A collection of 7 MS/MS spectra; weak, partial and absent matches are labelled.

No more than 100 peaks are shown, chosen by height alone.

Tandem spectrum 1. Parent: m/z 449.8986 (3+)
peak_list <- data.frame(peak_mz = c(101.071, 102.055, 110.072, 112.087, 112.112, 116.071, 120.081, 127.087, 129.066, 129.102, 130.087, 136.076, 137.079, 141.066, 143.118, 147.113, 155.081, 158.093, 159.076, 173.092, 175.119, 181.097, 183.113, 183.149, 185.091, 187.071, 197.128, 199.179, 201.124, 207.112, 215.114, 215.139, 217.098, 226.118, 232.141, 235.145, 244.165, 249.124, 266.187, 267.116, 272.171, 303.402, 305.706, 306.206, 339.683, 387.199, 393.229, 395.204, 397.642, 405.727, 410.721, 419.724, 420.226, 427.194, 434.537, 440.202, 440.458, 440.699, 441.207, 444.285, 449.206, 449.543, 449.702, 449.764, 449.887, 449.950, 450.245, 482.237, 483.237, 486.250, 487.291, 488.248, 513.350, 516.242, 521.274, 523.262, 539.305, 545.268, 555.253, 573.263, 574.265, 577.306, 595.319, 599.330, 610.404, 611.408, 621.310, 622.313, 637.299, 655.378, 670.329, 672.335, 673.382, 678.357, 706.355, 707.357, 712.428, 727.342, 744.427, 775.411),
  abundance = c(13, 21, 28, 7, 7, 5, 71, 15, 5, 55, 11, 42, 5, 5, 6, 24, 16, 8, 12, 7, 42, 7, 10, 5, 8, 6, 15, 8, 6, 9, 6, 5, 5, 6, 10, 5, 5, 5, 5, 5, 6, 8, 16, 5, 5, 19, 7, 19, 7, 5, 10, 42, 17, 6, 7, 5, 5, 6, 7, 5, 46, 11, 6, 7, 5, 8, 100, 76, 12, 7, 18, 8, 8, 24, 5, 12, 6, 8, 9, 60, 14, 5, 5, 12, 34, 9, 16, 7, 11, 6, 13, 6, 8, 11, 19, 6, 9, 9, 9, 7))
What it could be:
#1 RTEEGPT(-h2o)LSYGR (0.90)
Modified residues: dehydration on T7
Species: Homo sapiens
Marked peaks:
- 482.237: y4
- 573.263: b5
- 175.119: y1
- 136.076: Imm-Y
- 516.242: b4
- 102.055: Imm-E
- 395.204: y3
- 387.199: b3
- 574.265: b5 isotope
- 483.237: y4 isotope
- 678.357: y6
- 232.141: y2
- 555.253: b5-H2O
- 158.093: y1-NH3
- 488.248: a4
- 545.268: a5
- 775.411: y7
- 112.087: Imm-R-NH3
- 215.114: y2-NH3
- 577.306: y5-H2O
- 137.079: Imm-Y isotope
- 339.683: y6++
- 595.319: y5

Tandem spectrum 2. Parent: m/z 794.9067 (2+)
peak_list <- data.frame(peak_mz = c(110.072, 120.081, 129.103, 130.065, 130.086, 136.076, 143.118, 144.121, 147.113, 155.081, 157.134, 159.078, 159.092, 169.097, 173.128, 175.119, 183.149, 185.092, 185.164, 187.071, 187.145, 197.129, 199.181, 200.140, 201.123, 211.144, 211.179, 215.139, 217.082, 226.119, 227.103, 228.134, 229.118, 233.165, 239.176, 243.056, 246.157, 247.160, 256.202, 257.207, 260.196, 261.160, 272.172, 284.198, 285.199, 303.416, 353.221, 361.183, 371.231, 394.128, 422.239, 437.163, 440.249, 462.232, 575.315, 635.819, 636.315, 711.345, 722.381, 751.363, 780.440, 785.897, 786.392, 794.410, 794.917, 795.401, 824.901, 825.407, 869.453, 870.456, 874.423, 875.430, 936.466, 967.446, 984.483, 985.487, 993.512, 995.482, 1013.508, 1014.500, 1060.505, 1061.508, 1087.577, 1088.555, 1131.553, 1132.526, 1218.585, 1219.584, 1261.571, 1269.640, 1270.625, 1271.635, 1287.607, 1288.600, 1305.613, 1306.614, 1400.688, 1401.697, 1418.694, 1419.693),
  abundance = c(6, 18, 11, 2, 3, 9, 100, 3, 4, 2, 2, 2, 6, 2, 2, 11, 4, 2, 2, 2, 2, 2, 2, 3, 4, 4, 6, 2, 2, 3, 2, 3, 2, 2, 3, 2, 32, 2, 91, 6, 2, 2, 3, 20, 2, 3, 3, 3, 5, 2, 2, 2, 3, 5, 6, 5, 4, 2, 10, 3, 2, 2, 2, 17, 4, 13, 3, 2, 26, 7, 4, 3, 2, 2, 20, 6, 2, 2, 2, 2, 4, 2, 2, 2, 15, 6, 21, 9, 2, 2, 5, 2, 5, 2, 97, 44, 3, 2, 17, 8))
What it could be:
#1 (cam)-LLSSFDFFLTDAR (0.80)
#2 something unlisted (0.20)
Marked peaks:
- 143.118: a1
- 1305.613: y11
- 256.202: a2
- 1306.614: y11 isotope
- 246.157: y2
- 869.453: y7
- 1218.585: y10
- 284.198: b2
- 984.483: y8
- 120.081: Imm-F
- 1418.694: y12
- 1131.553: y9
- 175.119: y1
- 722.381: y6
- 1219.584: y10 isotope
- 1419.693: y12 isotope
- 870.456: y7 isotope
- 575.315: y5
- 985.487: y8 isotope
- 257.207: a2 isotope
- 1287.607: y11-H2O
- 462.232: y4
- 371.231: b3
- 201.123: internal LS
- 144.121: a1 isotope
- 440.249: b4-H2O
- 361.183: y3
- 1400.688: y12-H2O
- 353.221: b3-H2O
- 197.129: internal LT-H2O
- 1401.697: y12-H2O isotope
- 1288.600: y11-H2O isotope
- 1014.500: b8
- 785.897: precursor-H2O++
- 215.139: internal LT
- 217.082: internal TD
- 285.199: b2 isotope
- 233.165: internal FL-CO
- 261.160: internal FL
- 173.128: internal LS-CO
- 187.145: internal LT-CO
- 247.160: y2 isotope
- 187.071: internal DA
- 786.392: precursor-H2O++ isotope
- 159.078: internal DA-CO
- 967.446: y8-NH3

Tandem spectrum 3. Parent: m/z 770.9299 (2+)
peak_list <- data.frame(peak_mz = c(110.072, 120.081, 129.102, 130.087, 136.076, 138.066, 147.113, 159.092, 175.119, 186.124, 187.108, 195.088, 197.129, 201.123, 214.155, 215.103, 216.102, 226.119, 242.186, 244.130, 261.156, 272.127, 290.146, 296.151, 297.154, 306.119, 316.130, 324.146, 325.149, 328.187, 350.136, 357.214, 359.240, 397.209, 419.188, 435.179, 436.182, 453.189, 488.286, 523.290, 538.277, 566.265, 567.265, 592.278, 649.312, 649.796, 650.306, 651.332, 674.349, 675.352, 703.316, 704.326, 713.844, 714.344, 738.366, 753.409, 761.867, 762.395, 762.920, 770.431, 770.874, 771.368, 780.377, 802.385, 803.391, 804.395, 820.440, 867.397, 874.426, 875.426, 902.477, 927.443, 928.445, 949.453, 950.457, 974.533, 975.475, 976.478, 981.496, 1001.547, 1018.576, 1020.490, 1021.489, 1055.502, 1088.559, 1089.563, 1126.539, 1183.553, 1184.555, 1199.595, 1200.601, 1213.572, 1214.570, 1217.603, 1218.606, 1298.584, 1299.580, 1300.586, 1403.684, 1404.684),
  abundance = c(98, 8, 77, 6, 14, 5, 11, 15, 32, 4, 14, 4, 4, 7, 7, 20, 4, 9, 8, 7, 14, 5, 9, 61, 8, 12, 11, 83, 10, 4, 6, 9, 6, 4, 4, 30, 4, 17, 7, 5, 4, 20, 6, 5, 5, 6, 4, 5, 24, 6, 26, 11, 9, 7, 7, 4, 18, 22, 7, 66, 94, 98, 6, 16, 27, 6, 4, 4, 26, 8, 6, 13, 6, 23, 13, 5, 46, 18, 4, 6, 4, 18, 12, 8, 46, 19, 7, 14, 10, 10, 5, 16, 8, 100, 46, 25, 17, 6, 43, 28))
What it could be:
#1 (cam)-QIGVEHVVVYVNK (0.50)
#2 something unlisted (0.50)
Marked peaks:
- 110.072: Imm-H
- 129.102: y1-H2O
- 136.076: Imm-Y
- 261.156: y2
- 147.113: y1
- 244.130: y2-NH3
- 1001.547: b9-NH3
- 130.087: y1-NH3
- 902.477: b8-NH3
- 523.290: y4
- 1018.576: b9
- 820.440: b7

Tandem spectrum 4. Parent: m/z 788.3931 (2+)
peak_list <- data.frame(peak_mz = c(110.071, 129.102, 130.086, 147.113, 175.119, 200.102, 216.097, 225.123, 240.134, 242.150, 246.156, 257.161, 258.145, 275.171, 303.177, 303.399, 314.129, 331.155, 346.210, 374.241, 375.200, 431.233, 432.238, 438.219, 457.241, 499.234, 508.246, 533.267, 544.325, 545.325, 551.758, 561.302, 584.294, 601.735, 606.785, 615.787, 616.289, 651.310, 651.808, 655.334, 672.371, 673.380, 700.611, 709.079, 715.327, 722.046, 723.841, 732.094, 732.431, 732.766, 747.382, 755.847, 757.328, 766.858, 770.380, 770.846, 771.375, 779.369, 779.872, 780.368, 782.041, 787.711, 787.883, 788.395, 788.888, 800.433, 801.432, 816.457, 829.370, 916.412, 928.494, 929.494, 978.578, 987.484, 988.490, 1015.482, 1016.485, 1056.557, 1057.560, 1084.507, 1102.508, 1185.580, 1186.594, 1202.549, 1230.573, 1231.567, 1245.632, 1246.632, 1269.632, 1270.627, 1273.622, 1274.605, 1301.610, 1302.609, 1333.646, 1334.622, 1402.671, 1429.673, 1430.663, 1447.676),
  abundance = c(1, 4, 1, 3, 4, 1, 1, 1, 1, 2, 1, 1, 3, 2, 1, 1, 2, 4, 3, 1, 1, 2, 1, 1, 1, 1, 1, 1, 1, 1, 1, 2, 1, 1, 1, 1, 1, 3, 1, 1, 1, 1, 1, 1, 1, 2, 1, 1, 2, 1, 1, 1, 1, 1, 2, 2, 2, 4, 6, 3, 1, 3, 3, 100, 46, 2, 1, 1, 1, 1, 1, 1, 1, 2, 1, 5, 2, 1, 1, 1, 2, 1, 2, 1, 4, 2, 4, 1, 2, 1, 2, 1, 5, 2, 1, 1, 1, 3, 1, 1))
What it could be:
#1 (carb)-MRPGVAC(pam)SVSQAQK (0.70)
#2 something unlisted (0.30)
Marked peaks:
- 788.395: precursor++
- 779.872: precursor-NH3++
- 1301.610: b12
- 1015.482: b9
- 1245.632: y12
- 779.369: precursor-H2O++
- 129.102: y1-H2O
- 331.155: b2
- 1230.573: b11
- 147.113: y1
- 1429.673: b13
- 258.145: y2-NH3
- 651.310: b12++
- 346.210: y3
- 780.368: precursor-NH3++ isotope
- 1302.609: b12 isotope
- 987.484: a9
- 1102.508: b10
- 314.129: b2-NH3
- 561.302: y5
- 275.171: y2
- 1016.485: b9 isotope
- 1231.567: b11 isotope
- 916.412: b8
- 584.294: b5
- 655.334: b6
- 715.327: b13++
- 551.758: b10++
- 257.161: y2-H2O
- 616.289: b11++ isotope
- 651.808: b12++ isotope
- 216.097: internal SQ
- 1246.632: y12 isotope
- 606.785: b11-H2O++
- 130.086: y1-NH3
- 499.234: b9-H2O++
- 508.246: b9++
- 829.370: b7
- 615.787: b11++
- 457.241: y4-NH3
- 1084.507: b10-H2O
- 200.102: internal QA
- 988.490: a9 isotope

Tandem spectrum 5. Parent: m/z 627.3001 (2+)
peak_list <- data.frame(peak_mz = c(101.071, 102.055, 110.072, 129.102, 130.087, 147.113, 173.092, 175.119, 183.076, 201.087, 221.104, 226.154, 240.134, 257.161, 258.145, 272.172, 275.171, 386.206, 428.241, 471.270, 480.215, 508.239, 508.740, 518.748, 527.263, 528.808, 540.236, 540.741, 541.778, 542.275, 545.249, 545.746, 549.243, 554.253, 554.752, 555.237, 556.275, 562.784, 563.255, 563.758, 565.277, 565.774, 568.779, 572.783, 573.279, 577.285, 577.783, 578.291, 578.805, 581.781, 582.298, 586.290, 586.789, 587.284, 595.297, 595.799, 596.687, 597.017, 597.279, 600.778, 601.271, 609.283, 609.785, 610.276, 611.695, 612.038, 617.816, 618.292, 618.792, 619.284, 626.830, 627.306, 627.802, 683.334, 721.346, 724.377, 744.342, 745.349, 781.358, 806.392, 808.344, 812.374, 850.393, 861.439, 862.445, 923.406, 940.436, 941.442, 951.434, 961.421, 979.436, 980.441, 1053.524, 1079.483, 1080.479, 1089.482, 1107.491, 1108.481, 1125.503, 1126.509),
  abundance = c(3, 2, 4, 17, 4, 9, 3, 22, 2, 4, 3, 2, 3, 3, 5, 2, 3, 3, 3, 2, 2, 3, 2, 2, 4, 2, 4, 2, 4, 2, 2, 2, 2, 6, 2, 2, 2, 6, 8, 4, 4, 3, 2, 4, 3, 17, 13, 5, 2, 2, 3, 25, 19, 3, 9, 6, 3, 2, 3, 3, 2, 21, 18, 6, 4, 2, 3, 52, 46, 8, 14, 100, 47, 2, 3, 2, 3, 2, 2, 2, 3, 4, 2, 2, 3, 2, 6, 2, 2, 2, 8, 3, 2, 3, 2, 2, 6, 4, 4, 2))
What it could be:
#1 EALQEKEEQK with a sodium ion in place of a proton (+21.982 Da) (unlocalised) (0.90)
Species: Homo sapiens
Marked peaks:
- 627.306: precursor++
- 618.292: precursor-H2O++
- 627.802: precursor++ isotope
- 618.792: precursor-H2O++ isotope
- 129.102: y1-H2O
- 147.113: y1
- 979.436: b8
- 562.784: y9++
- 554.253: b9++
- 1107.491: b9
- 940.436: y7
- 258.145: y2-NH3
- 201.087: b2
- 527.263: y8++
- 812.374: y6
- 130.087: y1-NH3
- 980.441: b8 isotope
- 173.092: a2
- 101.071: Imm-Q
- 275.171: y2
- 386.206: y3-H2O
- 257.161: y2-H2O
- 554.752: b9++ isotope
- 1053.524: y8
- 545.746: b9-H2O++ isotope
- 850.393: b7
- 102.055: a1
- 683.334: y5
- 183.076: b2-H2O
- 941.442: y7 isotope
- 951.434: a8
- 961.421: b8-H2O
- 923.406: y7-NH3
- 555.237: y4
- 545.249: b9-H2O++
- 518.748: y8-NH3++
- 1089.482: b9-H2O

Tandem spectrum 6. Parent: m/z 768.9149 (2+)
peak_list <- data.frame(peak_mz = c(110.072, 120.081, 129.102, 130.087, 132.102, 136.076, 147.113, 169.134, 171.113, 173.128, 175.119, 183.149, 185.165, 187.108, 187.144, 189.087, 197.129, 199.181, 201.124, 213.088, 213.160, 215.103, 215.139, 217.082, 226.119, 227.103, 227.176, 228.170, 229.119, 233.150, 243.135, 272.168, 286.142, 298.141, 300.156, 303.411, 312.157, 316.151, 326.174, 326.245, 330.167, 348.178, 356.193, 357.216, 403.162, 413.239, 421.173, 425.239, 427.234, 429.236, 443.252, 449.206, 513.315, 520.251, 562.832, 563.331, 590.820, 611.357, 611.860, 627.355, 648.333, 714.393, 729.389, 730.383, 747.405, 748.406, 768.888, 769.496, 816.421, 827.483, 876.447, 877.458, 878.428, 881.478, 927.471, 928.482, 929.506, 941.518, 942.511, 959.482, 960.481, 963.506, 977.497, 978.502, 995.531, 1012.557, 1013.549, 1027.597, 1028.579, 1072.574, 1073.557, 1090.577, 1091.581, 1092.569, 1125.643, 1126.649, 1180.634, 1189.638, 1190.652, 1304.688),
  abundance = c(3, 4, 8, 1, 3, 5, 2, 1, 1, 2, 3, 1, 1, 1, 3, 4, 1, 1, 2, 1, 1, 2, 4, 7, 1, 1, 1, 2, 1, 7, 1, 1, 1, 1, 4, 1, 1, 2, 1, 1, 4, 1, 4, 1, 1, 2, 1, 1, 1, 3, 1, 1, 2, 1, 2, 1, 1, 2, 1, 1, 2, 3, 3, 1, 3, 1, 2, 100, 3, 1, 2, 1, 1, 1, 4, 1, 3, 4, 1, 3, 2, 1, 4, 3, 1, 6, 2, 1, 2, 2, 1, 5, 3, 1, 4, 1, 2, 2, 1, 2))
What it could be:
#1 VKEYQVETIVDTL (0.99)
Modified residues: none
Marked peaks:
- 233.150: y2
- 1090.577: b9
- 136.076: Imm-Y
- 215.139: y2-H2O
- 330.167: y3-H2O
- 977.497: b8
- 959.482: b8-H2O
- 729.389: b6-H2O
- 747.405: b6
- 1091.581: b9 isotope
- 978.502: b8 isotope
- 429.236: y4-H2O
- 132.102: y1
- 316.151: internal VDT
- 1072.574: b9-H2O
- 876.447: b7
- 960.481: b8-H2O isotope
- 1189.638: b10
- 648.333: b5
- 1304.688: b11
- 228.170: b2
- 1073.557: b9-NH3
- 298.141: internal VDT-H2O
- 748.406: b6 isotope
- 730.383: b6-NH3
- 421.173: internal EYQ
- 877.458: b7 isotope
- 357.216: b3
- 443.252: internal VETI
- 403.162: internal EYQ-H2O
- 1190.652: b10 isotope
- 348.178: y3

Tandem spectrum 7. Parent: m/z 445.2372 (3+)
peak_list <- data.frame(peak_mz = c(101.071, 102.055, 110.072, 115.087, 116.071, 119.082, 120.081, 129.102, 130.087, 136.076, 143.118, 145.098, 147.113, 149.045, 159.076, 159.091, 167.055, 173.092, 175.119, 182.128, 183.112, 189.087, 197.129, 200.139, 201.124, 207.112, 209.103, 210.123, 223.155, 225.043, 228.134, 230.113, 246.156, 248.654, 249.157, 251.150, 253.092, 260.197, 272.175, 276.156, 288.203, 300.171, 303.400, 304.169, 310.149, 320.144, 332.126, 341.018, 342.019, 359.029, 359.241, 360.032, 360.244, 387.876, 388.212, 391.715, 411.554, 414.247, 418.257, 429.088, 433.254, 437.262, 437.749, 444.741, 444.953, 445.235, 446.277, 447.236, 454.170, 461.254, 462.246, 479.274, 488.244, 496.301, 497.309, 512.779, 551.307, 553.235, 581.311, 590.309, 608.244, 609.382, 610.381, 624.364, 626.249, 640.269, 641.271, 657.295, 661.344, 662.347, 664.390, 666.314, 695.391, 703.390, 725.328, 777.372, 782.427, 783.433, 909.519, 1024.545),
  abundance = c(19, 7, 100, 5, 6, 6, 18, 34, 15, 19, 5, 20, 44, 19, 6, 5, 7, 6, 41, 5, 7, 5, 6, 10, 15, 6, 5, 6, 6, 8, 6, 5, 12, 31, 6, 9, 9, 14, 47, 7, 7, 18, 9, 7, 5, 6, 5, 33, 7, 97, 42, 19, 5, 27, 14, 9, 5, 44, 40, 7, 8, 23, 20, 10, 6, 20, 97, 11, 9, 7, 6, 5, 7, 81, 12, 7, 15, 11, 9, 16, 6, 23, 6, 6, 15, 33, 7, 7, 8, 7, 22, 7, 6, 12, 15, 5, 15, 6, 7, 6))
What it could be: no reliable match

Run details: Material from Homo sapiens was analysed. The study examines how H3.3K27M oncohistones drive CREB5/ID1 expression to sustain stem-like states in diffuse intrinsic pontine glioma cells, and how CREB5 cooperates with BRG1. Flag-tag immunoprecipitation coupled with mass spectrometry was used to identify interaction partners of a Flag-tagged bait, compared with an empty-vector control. Sample details: material: anti-Flag immunoprecipitate from whole-cell lysate; extract: Flag affinity pull-down, SDS-PAGE gel bands. Enzyme used for proteolysis: trypsin. Tandem mass spectra were obtained on Q Exactive HF by means of HCD fragmentation.